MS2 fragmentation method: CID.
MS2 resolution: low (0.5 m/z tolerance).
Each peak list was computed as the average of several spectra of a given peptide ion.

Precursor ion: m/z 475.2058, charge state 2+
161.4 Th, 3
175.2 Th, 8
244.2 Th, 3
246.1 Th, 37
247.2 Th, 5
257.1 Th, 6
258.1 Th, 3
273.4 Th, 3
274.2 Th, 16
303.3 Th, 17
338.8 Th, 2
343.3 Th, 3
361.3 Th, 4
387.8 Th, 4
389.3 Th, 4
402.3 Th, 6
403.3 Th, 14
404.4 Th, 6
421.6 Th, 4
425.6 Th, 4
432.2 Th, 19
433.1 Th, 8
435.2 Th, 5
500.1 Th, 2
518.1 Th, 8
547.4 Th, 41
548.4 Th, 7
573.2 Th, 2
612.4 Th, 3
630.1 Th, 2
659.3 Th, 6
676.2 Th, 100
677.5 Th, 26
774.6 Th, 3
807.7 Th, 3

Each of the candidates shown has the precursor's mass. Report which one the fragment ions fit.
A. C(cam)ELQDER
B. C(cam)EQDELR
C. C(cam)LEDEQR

C, which is C(cam)LEDEQR.

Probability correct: 99%
Peak labels: 175.2 y1; 303.3 y2; 432.2 y3; 547.4 y4; 676.2 y5; 274.2 b2; 403.3 b3; 518.1 b4; 659.3 y5-NH3; 246.1 a2; 433.1 y3 isotope; 548.4 y4 isotope